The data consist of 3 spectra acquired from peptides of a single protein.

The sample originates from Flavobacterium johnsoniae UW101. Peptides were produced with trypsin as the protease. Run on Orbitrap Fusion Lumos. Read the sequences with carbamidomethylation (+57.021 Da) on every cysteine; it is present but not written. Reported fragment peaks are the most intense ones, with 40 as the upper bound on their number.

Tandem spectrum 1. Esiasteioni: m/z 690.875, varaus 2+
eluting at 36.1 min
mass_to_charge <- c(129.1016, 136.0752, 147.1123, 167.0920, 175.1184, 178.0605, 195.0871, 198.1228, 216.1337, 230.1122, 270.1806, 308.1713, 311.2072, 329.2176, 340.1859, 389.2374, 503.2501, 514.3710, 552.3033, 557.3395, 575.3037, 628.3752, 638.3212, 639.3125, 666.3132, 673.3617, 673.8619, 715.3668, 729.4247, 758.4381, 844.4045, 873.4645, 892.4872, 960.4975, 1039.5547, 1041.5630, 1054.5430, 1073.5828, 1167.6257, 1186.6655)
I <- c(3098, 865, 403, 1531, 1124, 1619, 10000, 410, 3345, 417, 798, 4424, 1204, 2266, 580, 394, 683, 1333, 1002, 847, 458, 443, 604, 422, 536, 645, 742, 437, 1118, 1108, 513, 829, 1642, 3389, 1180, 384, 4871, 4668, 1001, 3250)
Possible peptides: {"GHILSDEDLIIR": "99%"}
Annotation: a2 (167.0920), y1 (175.1184), b2 (195.0871), b3 (308.1713), y4 (514.3710), y6 (758.4381), y7 (873.4645), y8 (960.4975), y9 (1073.5828), y10 (1186.6655)
Probable co-eluting peptide: ITQFYTAPTAIR (2+, m/z 691.37): y5 (557.3395), y6 (628.3752), y7 (729.4247), y8 (892.4872), y9 (1039.5547)

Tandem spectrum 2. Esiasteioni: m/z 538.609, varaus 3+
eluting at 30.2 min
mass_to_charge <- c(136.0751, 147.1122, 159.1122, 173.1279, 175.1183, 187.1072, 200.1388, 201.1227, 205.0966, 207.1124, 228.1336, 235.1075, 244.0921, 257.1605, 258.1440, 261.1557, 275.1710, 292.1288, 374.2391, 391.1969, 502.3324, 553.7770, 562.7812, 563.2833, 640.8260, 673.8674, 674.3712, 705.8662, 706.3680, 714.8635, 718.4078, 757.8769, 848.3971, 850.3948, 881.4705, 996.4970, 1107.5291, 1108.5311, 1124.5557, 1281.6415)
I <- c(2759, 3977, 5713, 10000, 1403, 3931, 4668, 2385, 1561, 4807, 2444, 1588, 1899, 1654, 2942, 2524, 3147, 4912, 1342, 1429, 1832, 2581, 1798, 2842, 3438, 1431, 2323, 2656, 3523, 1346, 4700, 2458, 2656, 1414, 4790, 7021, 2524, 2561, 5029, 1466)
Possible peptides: {"VSFGVQDYSEKVQK": "99%"}
Annotation: imm(Y) (136.0751), y1 (147.1122), a2 (159.1122), b2 (187.1072), int VQ-CO (200.1388), int FG (205.0966), int SF-CO (207.1124), int VQ (228.1336), int SF (235.1075), int QD (244.0921), y2-H2O (257.1605), y2-NH3 (258.1440), y2 (275.1710), int SFG (292.1288), y3 (374.2391), b4 (391.1969), y4 (502.3324), y9-H2O++ (553.7770), y9++ (562.7812), y11++ (640.8260), y6 (718.4078), y13++ (757.8769), y7 (881.4705), y8 (996.4970), y9-NH3 (1107.5291), y9-NH3 isotope (1108.5311), y9 (1124.5557)

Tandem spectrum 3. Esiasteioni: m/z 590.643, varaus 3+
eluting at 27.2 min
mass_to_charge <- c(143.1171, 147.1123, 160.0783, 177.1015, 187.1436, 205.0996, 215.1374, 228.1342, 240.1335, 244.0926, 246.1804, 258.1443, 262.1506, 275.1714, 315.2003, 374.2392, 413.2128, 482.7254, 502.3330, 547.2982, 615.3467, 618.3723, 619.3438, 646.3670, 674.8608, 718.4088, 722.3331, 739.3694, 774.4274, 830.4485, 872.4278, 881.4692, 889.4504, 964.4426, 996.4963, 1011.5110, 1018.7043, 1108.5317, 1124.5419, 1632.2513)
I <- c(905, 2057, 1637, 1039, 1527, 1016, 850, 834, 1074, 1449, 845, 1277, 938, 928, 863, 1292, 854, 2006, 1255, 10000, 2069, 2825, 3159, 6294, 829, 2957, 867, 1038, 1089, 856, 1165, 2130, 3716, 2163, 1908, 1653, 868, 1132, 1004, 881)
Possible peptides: {"RVSFGVQDYSEKVQK": "99%"}
Annotation: y1 (147.1123), int VQ (228.1342), int QD (244.0926), y2-NH3 (258.1443), y2 (275.1714), y3 (374.2392), y4 (502.3330), b5 (547.2982), a6 (618.3723), b6 (646.3670), y6 (718.4088), b13-H2O++ (739.3694), b7 (774.4274), b8-NH3 (872.4278), y7 (881.4692), b8 (889.4504), y8 (996.4963)

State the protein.
Coproporphyrinogen-III oxidase (Fjoh_2542, A5FGU6).

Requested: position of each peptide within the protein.
RVSFGVQDYSEKVQK (166-180), VSFGVQDYSEKVQK (167-180), GHILSDEDLIIR (361-372).

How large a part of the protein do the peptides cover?
Residues covered: 27; residues in the protein: 454; coverage: 6%.